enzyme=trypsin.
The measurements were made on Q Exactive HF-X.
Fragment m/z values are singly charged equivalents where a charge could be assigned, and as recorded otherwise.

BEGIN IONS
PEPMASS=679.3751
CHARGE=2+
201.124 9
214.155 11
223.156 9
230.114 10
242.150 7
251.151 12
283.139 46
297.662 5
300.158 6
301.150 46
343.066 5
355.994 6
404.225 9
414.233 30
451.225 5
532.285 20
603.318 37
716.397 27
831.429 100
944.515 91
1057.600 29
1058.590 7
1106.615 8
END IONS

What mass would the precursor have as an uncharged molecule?
(m/z − 1.00728) × 2 = 1356.736 Da.

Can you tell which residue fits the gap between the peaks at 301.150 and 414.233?
Gap 113.083: leucine or isoleucine (L/I), residue mass 113.084.

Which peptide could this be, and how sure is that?
ATQLIDLAQQTR (confidence 99%)

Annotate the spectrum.
831.429 [y7] | 944.515 [y8] | 283.139 [b3-H2O] | 301.150 [b3] | 603.318 [y5] | 414.233 [b4] | 1057.600 [y9] | 716.397 [y6] | 532.285 [y4] | 214.155 [int. QL-CO] | 230.114 [int. TQ] | 404.225 [y3] | 242.150 [int. QL]